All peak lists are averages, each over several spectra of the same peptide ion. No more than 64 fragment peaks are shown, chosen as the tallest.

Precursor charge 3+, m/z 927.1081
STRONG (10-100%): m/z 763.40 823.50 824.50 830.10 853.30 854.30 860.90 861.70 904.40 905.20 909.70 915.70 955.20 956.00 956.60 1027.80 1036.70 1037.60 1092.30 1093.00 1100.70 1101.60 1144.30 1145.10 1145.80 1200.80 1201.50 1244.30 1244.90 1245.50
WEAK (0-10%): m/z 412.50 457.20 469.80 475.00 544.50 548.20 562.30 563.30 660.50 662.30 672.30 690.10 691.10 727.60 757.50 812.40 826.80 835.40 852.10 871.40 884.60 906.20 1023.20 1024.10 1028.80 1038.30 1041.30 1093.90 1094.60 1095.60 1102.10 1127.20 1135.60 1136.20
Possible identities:
#1 EYSLSQYTSPVSDLDGVDYPKPYR	99%
Mods: none; Calculated mass: 2778.3025 Da; Source protein: Protein/nucleic acid deglycase 1 (hchA, P31658); Location: 23-46; Order not fixed by the main ion series: E1-Y2, V11-D15, G16-V17, P20-R24
Ion assignments: y5 at 660.50, y6 at 823.50, y7^2 at 469.80, y9 at 1094.60, y14^2 at 812.40, y15^2 at 860.90, y16^2 at 904.40, y17^2 at 955.20, y18^2 at 1036.70, y19^2 at 1100.70, y20^2 at 1144.30, y21^2 at 1200.80, y22^2 at 1244.30, y22^3 at 830.10, b7 at 871.40, b5-H2O at 562.30, b7-H2O at 853.30, y6+i at 824.50, b7-H2O+i at 854.30, y9+i at 1095.60

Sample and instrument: The sample was obtained from Escherichia coli. The peptide ions were fragmented by CID. The fragment scans are low resolution (about ±0.5 m/z).